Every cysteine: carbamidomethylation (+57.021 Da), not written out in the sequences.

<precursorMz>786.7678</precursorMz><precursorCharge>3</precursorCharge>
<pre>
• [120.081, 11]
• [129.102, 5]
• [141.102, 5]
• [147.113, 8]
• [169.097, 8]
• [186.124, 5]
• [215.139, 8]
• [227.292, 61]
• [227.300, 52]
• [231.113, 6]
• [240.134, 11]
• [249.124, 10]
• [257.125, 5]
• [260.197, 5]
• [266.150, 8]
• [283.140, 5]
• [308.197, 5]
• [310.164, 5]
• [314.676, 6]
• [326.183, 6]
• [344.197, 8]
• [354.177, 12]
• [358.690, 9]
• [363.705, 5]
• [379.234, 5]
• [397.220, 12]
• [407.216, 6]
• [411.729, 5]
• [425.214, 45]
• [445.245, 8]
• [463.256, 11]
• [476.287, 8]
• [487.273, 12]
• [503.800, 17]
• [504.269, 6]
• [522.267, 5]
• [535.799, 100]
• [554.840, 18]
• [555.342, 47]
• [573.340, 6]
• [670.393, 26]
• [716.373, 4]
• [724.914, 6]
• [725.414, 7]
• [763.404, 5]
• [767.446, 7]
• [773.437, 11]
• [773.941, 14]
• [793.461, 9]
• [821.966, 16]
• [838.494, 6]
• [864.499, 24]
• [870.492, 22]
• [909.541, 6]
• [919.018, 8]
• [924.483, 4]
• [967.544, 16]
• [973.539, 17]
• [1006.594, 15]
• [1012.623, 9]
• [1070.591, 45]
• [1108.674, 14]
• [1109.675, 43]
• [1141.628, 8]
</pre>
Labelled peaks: 147.113 [y(1)+]; 260.197 [y(2)+]; 763.404 [y(6)+]; 973.539 [y(8)+]; 487.273 [y(8)++]; 1070.591 [y(9)+]; 535.799 [y(9)++]; 1141.628 [y(10)+]; 724.914 [y(13)++]; 773.437 [y(14)++]; 821.966 [y(15)++]; 870.492 [y(16)++]; 919.018 [y(17)++]; 967.544 [y(18)++]; 283.140 [b(4)+]; 354.177 [b(5)+]; 425.214 [b(6)+]; 522.267 [b(7)+]; 716.373 [b(9)+]; 129.102 [y(1)-H2O+]; 909.541 [y(8)-CH4SO+]; 1006.594 [y(9)-CH4SO+]; 503.800 [y(9)-CH4SO++]; 838.494 [y(16)-CH4SO++]; 326.183 [a(5)+]; 397.220 [a(6)+]; 240.134 [int. APA]; 266.150 [int. APP]; 308.197 [int. PPL]; 379.234 [int. PPLA]; 476.287 [int. PPPLA]; 573.340 [int. PPPPLA]; 725.414 [y(13)++ 13C]; 773.941 [y(14)++ 13C]
Possible peptides:
  GGAPAAPPPPPPPLAPPLIM(ox)ENLK (prob. 99%)
Modifications: oxidation on M20
Chemical formula: C110H176N26O29S
Theoretical neutral mass: 2357.2817 Da
Precursor error: -0.1 ppm
Share of listed intensity explained: 52%

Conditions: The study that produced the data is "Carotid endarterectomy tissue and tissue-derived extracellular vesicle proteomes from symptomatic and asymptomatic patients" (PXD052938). Source species: Homo sapiens. Proteins were subjected to digestion with trypsin. Tandem mass spectra were obtained on Orbitrap Exploris 480 by means of HCD fragmentation.